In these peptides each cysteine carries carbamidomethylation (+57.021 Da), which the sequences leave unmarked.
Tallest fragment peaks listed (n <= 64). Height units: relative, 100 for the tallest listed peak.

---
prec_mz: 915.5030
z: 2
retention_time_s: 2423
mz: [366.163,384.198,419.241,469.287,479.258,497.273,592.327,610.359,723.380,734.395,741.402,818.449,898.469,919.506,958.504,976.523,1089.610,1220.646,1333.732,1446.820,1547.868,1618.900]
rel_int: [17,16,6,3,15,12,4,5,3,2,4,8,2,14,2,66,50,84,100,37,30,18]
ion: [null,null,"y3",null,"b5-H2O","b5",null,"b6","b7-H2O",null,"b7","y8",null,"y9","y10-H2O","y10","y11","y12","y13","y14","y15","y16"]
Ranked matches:
1) PNATIIMLGTGTGIAPFR (confidence 0.99)
Mods: none | Measured neutral mass: 1828.991 Da | Termini: one end was not made by the enzyme | Residues whose order the peaks leave open: P1-N2, G11-A15, P16-R18

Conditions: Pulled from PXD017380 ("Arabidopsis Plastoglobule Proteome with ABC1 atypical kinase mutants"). The material is from Arabidopsis thaliana. The sample: strain: Col-0; time: 2.5 weeks growth; medium: soil, 16 hour photoperiod. The proteins had been digested by trypsin. Data were collected on Q Exactive.